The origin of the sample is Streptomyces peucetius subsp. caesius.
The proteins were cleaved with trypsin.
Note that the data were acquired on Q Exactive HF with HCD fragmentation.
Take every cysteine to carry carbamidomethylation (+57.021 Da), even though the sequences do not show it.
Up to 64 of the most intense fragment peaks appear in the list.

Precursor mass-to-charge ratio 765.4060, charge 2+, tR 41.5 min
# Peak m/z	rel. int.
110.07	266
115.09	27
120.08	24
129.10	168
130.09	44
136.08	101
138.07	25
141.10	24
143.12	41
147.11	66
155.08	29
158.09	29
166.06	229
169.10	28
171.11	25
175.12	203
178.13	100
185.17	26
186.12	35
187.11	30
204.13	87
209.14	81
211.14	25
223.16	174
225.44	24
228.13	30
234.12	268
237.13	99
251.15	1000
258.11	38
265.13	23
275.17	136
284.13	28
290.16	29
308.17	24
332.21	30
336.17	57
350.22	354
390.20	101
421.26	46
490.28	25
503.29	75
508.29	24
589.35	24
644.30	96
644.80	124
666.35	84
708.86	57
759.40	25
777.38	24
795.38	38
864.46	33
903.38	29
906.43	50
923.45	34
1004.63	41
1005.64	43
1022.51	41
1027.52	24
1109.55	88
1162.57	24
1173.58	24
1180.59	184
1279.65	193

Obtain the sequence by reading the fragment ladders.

For the precursor at m/z 765.4060 in charge state 2+, the neutral mass is 1528.797 Da.

From a start of water plus a proton (19.018), the y ions read from the C-terminal end:
y1 147.11: +128.09 = K
y2 204.13: +57.02 = G
y3 275.17: +71.04 = A
y4 390.20: +115.03 = D
y5 503.29: +113.09 = L/I
y6 666.35: +163.06 = Y
y7 795.38: +129.03 = E
y8 923.45: +128.07 = Q
y9 1022.51: +99.06 = V
y10 1109.55: +87.04 = S
y11 1180.59: +71.04 = A
y12 1279.65: +99.06 = V
End of the y ladder to MH+: 250.15 = perhaps H + L/I (order unknown)

Take a proton (1.007) as the start and read the b series from the N-terminus:
b2 251.15: +250.14 = perhaps H + L/I (order unknown)
b3 350.22: +99.07 = V
b4 421.26: +71.04 = A
b5 508.29: +87.03 = S
b ion 864.46: +356.17 = a gap that this step does not resolve
b ion 1027.52: +163.06 = Y

Reading, N- to C-terminus: (250.14 Da)VASVQEYLDAGK (unresolved stretches are given as masses). Each L may be isoleucine.

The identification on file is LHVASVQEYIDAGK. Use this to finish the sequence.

250.14 = LH (calculated 250.143)
Total: 1528.789 Da calculated, 1528.797 Da from the precursor.

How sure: almost certain, 99%
Peak identities: 251.15: b2, 350.22: b3, 110.07: imm H, 1279.65: y12, 1180.59: y11, 223.16: a2, 129.10: y1-18, 275.17: y3, 136.08: imm Y, 390.20: y4, 237.13: int(HV), 1109.55: y10, 204.13: y2, 666.35: y6, 209.14: int(HV-28), 503.29: y5, 147.11: y1, 708.86: y13^2, 906.43: y8-17, 421.26: b4, 130.09: y1-17, 1022.51: y9, 143.12: int(VA-28), 795.38: y7, 258.11: int(QE), 186.12: y2-18, 923.45: y8, 864.46: b8, 187.11: y2-17, 332.21: b3-18, 228.13: int(VQ), 490.28: b5-18, 171.11: int(VA), 589.35: b6-18, 777.38: y7-18, 508.29: b5, 1162.57: y11-18, 1027.52: b9, 308.17: int(HVA)